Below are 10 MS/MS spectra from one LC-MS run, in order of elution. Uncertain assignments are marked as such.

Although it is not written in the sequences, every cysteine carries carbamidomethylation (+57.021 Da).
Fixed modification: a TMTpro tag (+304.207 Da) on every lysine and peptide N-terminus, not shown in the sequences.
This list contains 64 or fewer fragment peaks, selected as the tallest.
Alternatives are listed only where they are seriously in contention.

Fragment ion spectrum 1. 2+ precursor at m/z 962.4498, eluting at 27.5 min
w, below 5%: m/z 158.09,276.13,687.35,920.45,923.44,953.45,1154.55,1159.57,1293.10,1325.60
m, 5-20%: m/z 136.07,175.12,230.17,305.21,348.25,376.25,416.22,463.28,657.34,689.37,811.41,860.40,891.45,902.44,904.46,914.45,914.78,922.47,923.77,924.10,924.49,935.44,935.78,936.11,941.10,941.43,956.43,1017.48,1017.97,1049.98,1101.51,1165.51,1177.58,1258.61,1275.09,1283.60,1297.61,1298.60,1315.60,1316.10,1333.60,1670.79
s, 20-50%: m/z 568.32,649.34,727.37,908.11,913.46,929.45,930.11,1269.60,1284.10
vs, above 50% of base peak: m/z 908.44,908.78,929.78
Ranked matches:
  TQDPSS[Phospho]PGTTPPQAR: 55%
  TQDPS[Phospho]SPGTTPPQAR: 25%
  TQDPSSPGTT[Phospho]PPQAR: 5%
These differ only in where the modification sits.
From protein: Chromatin assembly factor 1 subunit B (CHAF1B, Q13112)
Precursor neutral mass: 1922.885 Da
Assigned peaks for the leading candidate:
158.09 y1-NH3
175.12 y1
305.21 whole tag
568.32 y5
649.34 b3
902.44 b6-H3PO4
913.46 precursor-H3PO4 2+
924.49 y9
953.45 precursor-H2O 2+
1177.58 y12-H3PO4
1258.61 b10-H3PO4

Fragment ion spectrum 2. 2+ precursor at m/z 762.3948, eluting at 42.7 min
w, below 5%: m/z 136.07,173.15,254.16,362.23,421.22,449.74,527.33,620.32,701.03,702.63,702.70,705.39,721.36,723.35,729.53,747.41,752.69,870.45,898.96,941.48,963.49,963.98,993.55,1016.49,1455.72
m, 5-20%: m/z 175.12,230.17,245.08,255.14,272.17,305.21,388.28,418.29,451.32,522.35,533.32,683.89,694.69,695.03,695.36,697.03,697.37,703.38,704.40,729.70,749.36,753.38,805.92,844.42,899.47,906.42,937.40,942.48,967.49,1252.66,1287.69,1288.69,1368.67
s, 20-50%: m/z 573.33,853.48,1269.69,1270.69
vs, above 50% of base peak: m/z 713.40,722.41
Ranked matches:
  GAAS[Phospho]PTQAALPR: 99%
Theoretical neutral mass: 1522.7829 Da
Precursor error: -5.2 ppm
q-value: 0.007
From protein: Ras-associating and dilute domain-containing protein (RADIL, Q96JH8)
Precursor neutral mass: 1522.775 Da
Assigned peaks:
175.12 y1
254.16 y2-H2O
255.14 y2-NH3
272.17 y2
305.21 whole tag
362.23 b1
527.33 y5
573.33 b4-H3PO4
713.40 precursor-H3PO4 2+
753.38 precursor-H2O 2+
853.48 y8
993.55 y10-H3PO4

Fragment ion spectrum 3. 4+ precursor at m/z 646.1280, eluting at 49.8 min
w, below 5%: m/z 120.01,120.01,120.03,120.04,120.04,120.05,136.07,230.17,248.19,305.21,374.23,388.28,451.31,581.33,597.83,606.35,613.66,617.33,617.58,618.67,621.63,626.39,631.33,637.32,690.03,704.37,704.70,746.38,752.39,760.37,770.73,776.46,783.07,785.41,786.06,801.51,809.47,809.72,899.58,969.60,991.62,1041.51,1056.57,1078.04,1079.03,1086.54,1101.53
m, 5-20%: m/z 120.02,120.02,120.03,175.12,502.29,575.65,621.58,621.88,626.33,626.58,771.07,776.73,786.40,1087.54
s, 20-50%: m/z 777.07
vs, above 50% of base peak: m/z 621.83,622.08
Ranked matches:
  S[Phospho]QPSPVTVKPKPPAR: 75%
  SQPS[Phospho]PVTVKPKPPAR: 15%
These differ only in where the modification sits.
From protein: Tetratricopeptide repeat protein 28 (TTC28, Q96AY4)
Precursor neutral mass: 2580.483 Da
Assigned peaks for the leading candidate:
175.12 y1
305.21 whole tag
502.29 b2-H3PO4
621.63 precursor-H3PO4 4+
621.88 precursor-H3PO4 4+ 13C
801.51 y9 2+
899.58 y11 2+
969.60 y6
991.62 y13 2+

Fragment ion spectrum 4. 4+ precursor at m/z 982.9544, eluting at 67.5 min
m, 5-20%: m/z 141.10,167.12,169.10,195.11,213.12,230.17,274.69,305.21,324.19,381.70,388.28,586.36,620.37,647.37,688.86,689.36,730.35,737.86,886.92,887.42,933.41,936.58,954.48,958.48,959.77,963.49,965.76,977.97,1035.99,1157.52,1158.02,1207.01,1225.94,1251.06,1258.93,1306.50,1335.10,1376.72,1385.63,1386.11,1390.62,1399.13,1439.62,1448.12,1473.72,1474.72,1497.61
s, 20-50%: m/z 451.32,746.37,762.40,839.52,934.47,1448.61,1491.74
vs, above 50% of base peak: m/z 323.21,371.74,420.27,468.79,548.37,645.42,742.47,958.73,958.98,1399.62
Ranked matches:
  RADDFPVRDDPS[Phospho]DVT[Phospho]DEDEGPAEPPPPPK: 90%
Theoretical neutral mass: 3927.7738 Da
Precursor error: +3.7 ppm
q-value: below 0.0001
From protein: Rab-like protein 6 (RABL6, Q3YEC7)
Precursor neutral mass: 3927.788 Da
Assigned peaks:
141.10 internal PA-CO
167.12 internal PP-CO
169.10 internal PA
195.11 internal PP
274.69 y2 2+
305.21 whole tag
323.21 y3 2+
324.19 b3 2+
371.74 y4 2+
381.70 b4 2+
420.27 y5 2+
451.32 y1
468.79 y6 2+
548.37 y2
645.42 y3
647.37 b3
688.86 b9 2+
689.36 b9 2+ 13C
737.86 b10-NH3 2+
742.47 y4
746.37 b10 2+
762.40 b4
839.52 y5
886.92 b13-H3PO4 2+
887.42 b13-H3PO4 2+ 13C
936.58 y6
1376.72 b9
1473.72 b10-H2O
1474.72 b10-NH3
1491.74 b10

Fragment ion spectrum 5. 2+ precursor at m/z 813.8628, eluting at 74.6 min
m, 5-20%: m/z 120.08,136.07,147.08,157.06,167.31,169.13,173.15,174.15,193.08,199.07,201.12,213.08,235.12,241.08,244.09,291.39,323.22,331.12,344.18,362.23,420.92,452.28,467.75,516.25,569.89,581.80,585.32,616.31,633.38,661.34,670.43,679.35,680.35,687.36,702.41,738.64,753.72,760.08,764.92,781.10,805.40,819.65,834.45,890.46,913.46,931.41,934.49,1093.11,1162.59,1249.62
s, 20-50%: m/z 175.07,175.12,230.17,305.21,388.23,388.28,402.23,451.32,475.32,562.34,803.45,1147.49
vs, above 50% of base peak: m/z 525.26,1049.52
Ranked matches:
  GLSAS[Phospho]TMDLSSSS: 80%
  GLSAST[Phospho]MDLSSSS: 15%
These differ only in where the modification sits.
From protein: Kinesin light chain 4 (KLC4, Q9NSK0)
Precursor neutral mass: 1625.711 Da
Assigned peaks for the leading candidate:
175.07 y2-H2O
193.08 y2
305.21 whole tag
362.23 b1
475.32 b2
562.34 b3
633.38 b4
702.41 b5-H3PO4
803.45 b6-H3PO4
934.49 b7-H3PO4
1049.52 b8-H3PO4
1147.49 b8
1162.59 b9-H3PO4
1249.62 b10-H3PO4

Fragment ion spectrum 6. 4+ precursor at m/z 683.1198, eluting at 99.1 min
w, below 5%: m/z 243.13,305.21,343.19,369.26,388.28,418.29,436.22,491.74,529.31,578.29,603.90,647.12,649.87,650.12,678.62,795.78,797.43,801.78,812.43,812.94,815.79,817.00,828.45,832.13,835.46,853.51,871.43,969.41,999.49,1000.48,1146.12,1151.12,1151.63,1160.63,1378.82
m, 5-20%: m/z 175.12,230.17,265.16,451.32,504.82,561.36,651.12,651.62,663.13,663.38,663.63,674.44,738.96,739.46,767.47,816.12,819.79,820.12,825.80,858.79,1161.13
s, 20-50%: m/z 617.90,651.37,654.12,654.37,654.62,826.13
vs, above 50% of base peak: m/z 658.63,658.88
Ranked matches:
  KGVDLLLEGVQGESS[Phospho]PTRR: 80%
  KGVDLLLEGVQGES[Phospho]SPTRR: 15%
These differ only in where the modification sits.
Precursor neutral mass: 2728.450 Da
Assigned peaks for the leading candidate:
175.12 y1
265.16 y4 2+
305.21 whole tag
343.19 y6-H3PO4 2+
369.26 b1 2+
436.22 y8-H3PO4 2+
504.82 b4 2+
529.31 y4
561.36 b5 2+
578.29 y11-H3PO4 2+
617.90 b6 2+
658.63 precursor-H3PO4 4+
658.88 precursor-H3PO4 4+ 13C
674.44 b7 2+
678.62 precursor-H2O 4+
738.96 b8 2+
739.46 b8 2+ 13C
767.47 b9 2+
812.43 y15-H3PO4 2+
812.94 y15-H3PO4 2+ 13C
817.00 b10 2+
871.43 y8-H3PO4
969.41 y8
999.49 y9-H3PO4
1000.48 y9-H3PO4 13C

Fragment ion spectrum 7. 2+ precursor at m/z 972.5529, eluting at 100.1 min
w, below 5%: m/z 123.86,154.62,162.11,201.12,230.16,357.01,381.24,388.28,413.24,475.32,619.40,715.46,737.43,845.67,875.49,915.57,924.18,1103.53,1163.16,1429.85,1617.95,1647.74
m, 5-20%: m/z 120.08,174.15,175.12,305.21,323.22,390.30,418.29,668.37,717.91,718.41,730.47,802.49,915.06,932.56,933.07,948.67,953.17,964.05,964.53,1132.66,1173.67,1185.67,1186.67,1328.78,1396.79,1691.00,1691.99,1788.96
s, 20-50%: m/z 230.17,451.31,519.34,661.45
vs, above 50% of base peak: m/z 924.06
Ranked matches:
  LTPVSLSNS[Phospho]PIK: 95%
Theoretical neutral mass: 1943.0990 Da
Precursor error: -4.0 ppm
From protein: Transcriptional regulator ATRX (ATRX, P46100)
Precursor neutral mass: 1943.091 Da
Assigned peaks:
305.21 whole tag
390.30 a1
418.29 b1
451.31 y1
519.34 b2
661.45 y3
715.46 b4
730.47 y4-H3PO4
802.49 b5
915.57 b6
1185.67 b9-H3PO4
1186.67 b9-H3PO4 13C

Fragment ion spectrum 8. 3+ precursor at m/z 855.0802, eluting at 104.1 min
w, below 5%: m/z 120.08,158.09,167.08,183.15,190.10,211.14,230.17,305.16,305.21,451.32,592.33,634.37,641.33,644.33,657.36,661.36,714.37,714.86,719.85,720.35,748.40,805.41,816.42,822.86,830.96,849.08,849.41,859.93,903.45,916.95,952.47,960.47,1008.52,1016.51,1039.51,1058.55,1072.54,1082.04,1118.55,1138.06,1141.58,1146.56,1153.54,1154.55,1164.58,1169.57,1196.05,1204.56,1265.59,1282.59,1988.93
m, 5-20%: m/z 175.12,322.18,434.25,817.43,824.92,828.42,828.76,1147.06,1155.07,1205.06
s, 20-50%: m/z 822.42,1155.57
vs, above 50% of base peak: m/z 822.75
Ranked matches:
  ELSNS[Phospho]PLRENSFGSPLEFR: 98%
Theoretical neutral mass: 2562.2440 Da
Precursor error: -9.8 ppm
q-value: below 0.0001
From protein: Serine/arginine repetitive matrix protein 2 (SRRM2, Q9UQ35)
Precursor neutral mass: 2562.219 Da
Assigned peaks:
120.08 imm F
158.09 y1-NH3
175.12 y1
183.15 internal PL-CO
211.14 internal PL
305.16 y2-NH3
305.21 whole tag
322.18 y2
434.25 b1
592.33 b8-H3PO4 2+
634.37 b3
641.33 b8 2+
644.33 y5-NH3
661.36 y5
719.85 y12 2+
720.35 y12 2+ 13C
748.40 y6
805.41 y7
816.42 y14-NH3 2+
817.43 b5-H3PO4
822.42 precursor-H3PO4 3+
822.75 precursor-H3PO4 3+ 13C
824.92 y14 2+
849.08 precursor-H2O 3+
849.41 precursor-NH3 3+
952.47 y8
1016.51 y18-H3PO4 2+
1039.51 y9
1072.54 b17-H3PO4 2+
1153.54 y10
1282.59 y11

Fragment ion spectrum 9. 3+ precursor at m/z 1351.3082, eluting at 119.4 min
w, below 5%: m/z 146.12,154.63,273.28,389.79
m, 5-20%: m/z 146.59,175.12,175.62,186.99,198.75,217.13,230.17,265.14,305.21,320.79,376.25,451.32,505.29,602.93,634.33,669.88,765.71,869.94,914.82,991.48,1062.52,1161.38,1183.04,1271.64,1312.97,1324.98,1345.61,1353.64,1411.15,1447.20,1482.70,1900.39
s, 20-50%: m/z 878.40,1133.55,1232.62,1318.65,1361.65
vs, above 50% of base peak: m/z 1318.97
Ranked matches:
  AEEEDLAAVPFLASDNEEEEDEKGNS[Phospho]GSLIR: 30%
  AEEEDLAAVPFLAS[Phospho]DNEEEEDEKGNSGSLIR: 30%
  AEEEDLAAVPFLASDNEEEEDEKGNSGS[Phospho]LIR: 30%
These differ only in where the modification sits.
From protein: E3 ubiquitin-protein ligase HERC2 (HERC2, O95714)
Precursor neutral mass: 4050.903 Da
Assigned peaks for the leading candidate:
175.12 y1
305.21 whole tag
376.25 b1
505.29 b2
634.33 b3
878.40 b5
991.48 b6
1062.52 b7
1133.55 b8
1183.04 y19-H3PO4 2+
1232.62 b9
1345.61 precursor-NH3 3+
1361.65 y22-H3PO4 2+

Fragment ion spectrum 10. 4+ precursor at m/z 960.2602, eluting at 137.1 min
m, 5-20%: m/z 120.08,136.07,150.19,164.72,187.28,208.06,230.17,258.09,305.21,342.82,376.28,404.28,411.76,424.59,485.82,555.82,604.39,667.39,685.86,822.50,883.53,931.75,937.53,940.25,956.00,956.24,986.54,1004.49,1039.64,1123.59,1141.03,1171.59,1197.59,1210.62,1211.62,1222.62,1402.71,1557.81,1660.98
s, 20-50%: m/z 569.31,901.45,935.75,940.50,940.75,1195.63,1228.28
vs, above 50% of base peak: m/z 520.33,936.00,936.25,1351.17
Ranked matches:
  VLSPLRS[Phospho]PPLIGSESAYESFLSADDKASGR: 90%
Theoretical neutral mass: 3836.9847 Da
Precursor error: +7.0 ppm
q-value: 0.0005
From protein: Microtubule-associated protein 1B (MAP1B, P46821)
Precursor neutral mass: 3837.012 Da
Assigned peaks:
120.08 imm F
136.07 imm Y
305.21 whole tag
376.28 a1
404.28 b1
411.76 y5 2+
485.82 b6 2+
520.33 b7-H3PO4 2+
569.31 b7 2+
604.39 b3
822.50 y5
935.75 precursor-H3PO4 4+
936.00 precursor-H3PO4 4+ 13C
936.25 precursor-H3PO4 4+ 13C2
937.53 y6
956.00 precursor-NH3 4+
956.24 precursor-NH3 4+ 13C
1004.49 y16 2+
1039.64 b7-H3PO4
1123.59 y8
1141.03 y19 2+
1197.59 y20 2+
1210.62 y9
1211.62 y9 13C
1351.17 y23 2+
1557.81 y12

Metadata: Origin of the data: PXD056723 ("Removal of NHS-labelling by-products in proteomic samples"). The study covers Homo sapiens and Bos taurus. Recorded for this sample: strain: Expi293; material: cell line tryptic peptides; treatment: pooled quench conditions; extract: phosphopeptide enriched (Zr IMAC); pooled channels: Tris, hydroxylamine, methylamine quench. The digesting enzyme was trypsin. The peptide ions were fragmented by HCD; the mass spectrometer was Orbitrap Ascend.